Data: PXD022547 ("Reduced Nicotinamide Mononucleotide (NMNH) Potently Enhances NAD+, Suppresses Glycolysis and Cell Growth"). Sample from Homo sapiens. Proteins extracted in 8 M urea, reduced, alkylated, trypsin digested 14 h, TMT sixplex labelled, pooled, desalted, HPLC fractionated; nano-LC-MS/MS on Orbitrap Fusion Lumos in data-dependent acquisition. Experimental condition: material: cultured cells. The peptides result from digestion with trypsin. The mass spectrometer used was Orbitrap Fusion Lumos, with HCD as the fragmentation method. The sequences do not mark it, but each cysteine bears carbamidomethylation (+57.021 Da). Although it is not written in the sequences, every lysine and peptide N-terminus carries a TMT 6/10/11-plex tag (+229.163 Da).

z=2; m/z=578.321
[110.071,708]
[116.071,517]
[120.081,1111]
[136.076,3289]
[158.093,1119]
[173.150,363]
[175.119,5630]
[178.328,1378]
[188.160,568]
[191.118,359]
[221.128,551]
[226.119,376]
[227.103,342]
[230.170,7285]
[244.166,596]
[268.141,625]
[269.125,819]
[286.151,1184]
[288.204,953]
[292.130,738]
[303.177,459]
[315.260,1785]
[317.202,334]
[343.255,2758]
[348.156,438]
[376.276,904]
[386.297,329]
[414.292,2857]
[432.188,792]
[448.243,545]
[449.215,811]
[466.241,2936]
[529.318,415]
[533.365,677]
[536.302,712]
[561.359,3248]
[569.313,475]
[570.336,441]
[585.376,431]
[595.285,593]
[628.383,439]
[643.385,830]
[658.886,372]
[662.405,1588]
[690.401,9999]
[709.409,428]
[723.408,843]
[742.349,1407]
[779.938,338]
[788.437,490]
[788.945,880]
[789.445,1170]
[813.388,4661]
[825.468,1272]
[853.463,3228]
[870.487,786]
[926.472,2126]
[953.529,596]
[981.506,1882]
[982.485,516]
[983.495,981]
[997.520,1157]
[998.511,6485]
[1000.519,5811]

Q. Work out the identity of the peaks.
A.
ion	m/z
y1 +R	175.119
y2 +Q	303.177
y3 +Y	466.241
y4 +E	595.285
y5 +F	742.349
y6 +A	813.388
b1 +L	343.255
b2 +A	414.292
b3 +F	561.359
b4 +E	690.401
b5 +Y	853.463
y1-NH3	158.093
y2-NH3	286.151
y3-NH3	449.215
a1	315.260
a2	386.297
a3	533.365
a4	662.405
a5	825.468
precursor-H2O(2+)	569.313
YQ internal	292.130
AFE internal	348.156
imm. F	120.081
imm. Y	136.076
whole tag	230.170

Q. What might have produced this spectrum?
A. LAFEYQR (0.99)

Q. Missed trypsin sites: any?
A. None were missed.